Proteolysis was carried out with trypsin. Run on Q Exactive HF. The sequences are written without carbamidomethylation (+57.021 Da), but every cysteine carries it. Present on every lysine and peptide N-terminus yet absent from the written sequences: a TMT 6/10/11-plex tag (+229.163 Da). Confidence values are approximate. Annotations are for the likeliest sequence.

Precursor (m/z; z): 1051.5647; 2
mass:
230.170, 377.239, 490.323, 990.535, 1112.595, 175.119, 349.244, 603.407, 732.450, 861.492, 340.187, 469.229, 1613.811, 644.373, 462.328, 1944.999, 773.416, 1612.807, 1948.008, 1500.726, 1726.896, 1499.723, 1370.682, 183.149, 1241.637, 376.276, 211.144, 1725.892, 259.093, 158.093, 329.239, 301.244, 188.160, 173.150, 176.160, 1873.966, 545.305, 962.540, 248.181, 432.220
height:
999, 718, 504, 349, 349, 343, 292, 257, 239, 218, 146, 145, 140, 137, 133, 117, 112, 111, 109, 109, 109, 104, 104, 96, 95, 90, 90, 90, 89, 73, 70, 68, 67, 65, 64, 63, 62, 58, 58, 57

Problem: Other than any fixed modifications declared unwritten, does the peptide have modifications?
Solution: None.

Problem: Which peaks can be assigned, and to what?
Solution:
175.12 → y(1) +R
432.22 → y(3) +QE
545.31 → y(4) +L
644.37 → y(5) +V
773.42 → y(6) +E
1112.60 → y(9) +PLE
1241.64 → y(10) +E
1370.68 → y(11) +E
1499.72 → y(12) +E
1612.81 → y(13) +L
1725.89 → y(14) +L
377.24 → b(1) +F
490.32 → b(2) +L
603.41 → b(3) +L
732.45 → b(4) +E
861.49 → b(5) +E
990.54 → b(6) +E
158.09 → y(1)-NH3
349.24 → a(1)
462.33 → a(2)
962.54 → a(6)
183.15 → int PL-CO
211.14 → int PL
259.09 → int EE
340.19 → int EPL
469.23 → int EEPL
230.17 → intact tag
1500.73 → y(12) isotope
1613.81 → y(13) isotope
1726.90 → y(14) isotope

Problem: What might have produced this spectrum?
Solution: {"FLLEEEPLEEVLQER": 0.99}

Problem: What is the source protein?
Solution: DUF2488 family protein (Synpcc7942_0988, Q31PK1), residues 13 to 27.

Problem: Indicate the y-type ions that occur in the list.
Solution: y1, y3, y4, y5, y6, y9, y10, y11, y12, y13 and y14.

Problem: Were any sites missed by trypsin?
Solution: No, none.

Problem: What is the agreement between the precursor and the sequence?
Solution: The m/z calculates to 1051.5646, so the error is +0.1 ppm.